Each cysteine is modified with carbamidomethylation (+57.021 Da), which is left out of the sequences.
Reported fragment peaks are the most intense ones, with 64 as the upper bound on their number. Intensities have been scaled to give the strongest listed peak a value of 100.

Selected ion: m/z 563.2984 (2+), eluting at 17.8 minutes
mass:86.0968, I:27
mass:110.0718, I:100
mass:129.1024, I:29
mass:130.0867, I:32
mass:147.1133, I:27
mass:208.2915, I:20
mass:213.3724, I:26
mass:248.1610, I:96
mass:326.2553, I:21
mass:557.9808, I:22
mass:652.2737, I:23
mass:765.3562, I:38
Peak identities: 147.1133 y1; 248.1610 y2; 652.2737 b5; 765.3562 b6; 129.1024 y1-H2O; 130.0867 y1-NH3; 86.0968 immonium L/I; 110.0718 immonium H
Proposed peptide: HQEQELITK (very strong, 99%)
Modifications: none; Calculated mass: 1124.5826 Da; Precursor mass error: -0.3 ppm; Explained intensity: 80%; Cleavages seen: 4 of 8; Neutral mass: 1124.582 Da; Stretches of unproven order: H1-E5

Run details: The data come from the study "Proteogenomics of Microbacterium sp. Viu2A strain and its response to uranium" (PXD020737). In terms of species, the sample is from Microbacterium sp. Experimental condition: strain: Viu2A. The proteins underwent trypsin digestion. Analysis was carried out on Q Exactive HF.